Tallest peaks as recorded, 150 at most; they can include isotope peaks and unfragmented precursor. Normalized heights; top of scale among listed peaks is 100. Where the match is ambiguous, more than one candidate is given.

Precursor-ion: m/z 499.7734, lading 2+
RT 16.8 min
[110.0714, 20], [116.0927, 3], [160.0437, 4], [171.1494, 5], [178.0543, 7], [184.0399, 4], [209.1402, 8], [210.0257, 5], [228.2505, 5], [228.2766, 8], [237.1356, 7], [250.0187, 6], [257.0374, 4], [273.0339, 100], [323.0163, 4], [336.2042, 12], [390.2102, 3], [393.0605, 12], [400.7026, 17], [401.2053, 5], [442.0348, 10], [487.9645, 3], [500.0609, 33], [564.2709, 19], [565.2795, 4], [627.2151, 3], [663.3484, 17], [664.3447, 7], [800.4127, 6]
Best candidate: VVHVSSSAGR
Estimated probability: 90%
Calculated monoisotopic mass: 997.5305 Da; Error: +1.8 ppm; Bonds covered: 4 of 9
Identified fragments: imm(H) = 110.0714 | a2 = 171.1494 | b3 = 336.2042 | y4 = 390.2102 | y8 2+ = 400.7026 | y8 2+ M+1 = 401.2053 | y6 = 564.2709 | y6 M+1 = 565.2795 | y7 = 663.3484 | y8 = 800.4127

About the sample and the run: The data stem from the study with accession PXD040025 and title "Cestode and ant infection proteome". Taxon: Temnothorax nylanderi. The protein sample was treated with trypsin for digestion. Recorded with HCD fragmentation (instrument: Q Exactive HF).